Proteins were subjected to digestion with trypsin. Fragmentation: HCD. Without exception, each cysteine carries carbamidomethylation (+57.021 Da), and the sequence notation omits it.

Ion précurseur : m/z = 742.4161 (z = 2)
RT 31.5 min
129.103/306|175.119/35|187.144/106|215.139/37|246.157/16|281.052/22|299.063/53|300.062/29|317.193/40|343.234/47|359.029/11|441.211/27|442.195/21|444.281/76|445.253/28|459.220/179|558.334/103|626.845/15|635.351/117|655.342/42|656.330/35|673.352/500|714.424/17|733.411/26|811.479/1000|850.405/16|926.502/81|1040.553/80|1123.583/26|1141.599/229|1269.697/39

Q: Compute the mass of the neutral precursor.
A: 1482.818 Da, from (m/z − 1.00728) × 2.

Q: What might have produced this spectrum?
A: TIKTNDPGVLQAAR (prob. 0.99)

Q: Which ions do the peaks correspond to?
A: 175.12 = y1, 187.14 = a2, 215.14 = b2, 246.16 = y2, 317.19 = y3, 343.23 = b3, 444.28 = b4, 445.25 = y4, 459.22 = KTND internal, 635.35 = y12²⁺, 655.34 = b6-H2O, 656.33 = b6-NH3, 673.35 = b6, 714.42 = y7, 733.41 = p-H2O²⁺, 811.48 = y8, 926.50 = b9, 1040.55 = y10, 1123.58 = y11-H2O, 1141.60 = y11, 1269.70 = y12